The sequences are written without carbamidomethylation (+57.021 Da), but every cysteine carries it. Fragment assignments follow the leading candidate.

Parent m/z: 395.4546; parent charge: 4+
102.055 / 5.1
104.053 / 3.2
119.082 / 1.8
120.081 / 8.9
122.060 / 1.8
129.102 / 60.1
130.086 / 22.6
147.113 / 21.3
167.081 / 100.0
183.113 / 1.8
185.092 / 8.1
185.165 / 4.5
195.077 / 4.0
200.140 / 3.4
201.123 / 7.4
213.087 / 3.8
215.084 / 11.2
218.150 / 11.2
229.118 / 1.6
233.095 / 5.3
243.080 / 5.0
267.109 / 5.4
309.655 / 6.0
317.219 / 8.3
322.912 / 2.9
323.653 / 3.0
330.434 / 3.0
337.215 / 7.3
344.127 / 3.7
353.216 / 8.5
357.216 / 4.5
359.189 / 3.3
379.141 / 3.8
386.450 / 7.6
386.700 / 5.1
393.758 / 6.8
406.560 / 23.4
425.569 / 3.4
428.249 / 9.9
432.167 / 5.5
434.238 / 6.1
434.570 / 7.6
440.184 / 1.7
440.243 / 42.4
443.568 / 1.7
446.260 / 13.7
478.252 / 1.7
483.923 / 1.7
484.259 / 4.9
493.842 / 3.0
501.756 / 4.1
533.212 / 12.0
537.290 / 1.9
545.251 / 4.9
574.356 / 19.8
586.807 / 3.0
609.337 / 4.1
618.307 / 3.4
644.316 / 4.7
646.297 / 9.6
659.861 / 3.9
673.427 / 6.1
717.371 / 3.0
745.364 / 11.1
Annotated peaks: y1 +K = 147.113 | y2 +A = 218.150 | y3 +V = 317.219 | y4 +E = 446.260 | y5 +K = 574.356 | y6 +V = 673.427 | y6++ = 337.215 | y7++ +I = 393.758 | y9+++ +RD = 353.216 | y10++ +C = 609.337 | y10+++ = 406.560 | y11++ +T = 659.861 | y11+++ = 440.243 | y11++++ = 330.434 | y12+++ +M = 483.923 | y1-H2O = 129.102 | y1-NH3 = 130.086 | y2-H2O = 200.140 | y2-NH3 = 201.123 | y4-H2O = 428.249 | b2-H2O = 243.080 | b3-H2O = 344.127 | a1 = 102.055 | a2 = 233.095 | int. DI = 229.118 | int. CRD = 432.167 | int. TCRD = 533.212 | int. CRDI = 545.251 | immonium M = 104.053
Putative peptide: EMTCRDIVKEVAK
Certainty: 0.99
Competing matches: -
PTMs: only the fixed ones | Calculated monoisotopic mass: 1577.7905 Da | Explained intensity: 56% | Bonds covered: 11 of 12 | Order taken from the database: R5-D6

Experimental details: The biological source of the sample is Homo sapiens. The sample: clinical group: acute myeloid leukemia; method: Q Exactive LC-MS/MS. Protease used: trypsin. Fragmentation type: HCD.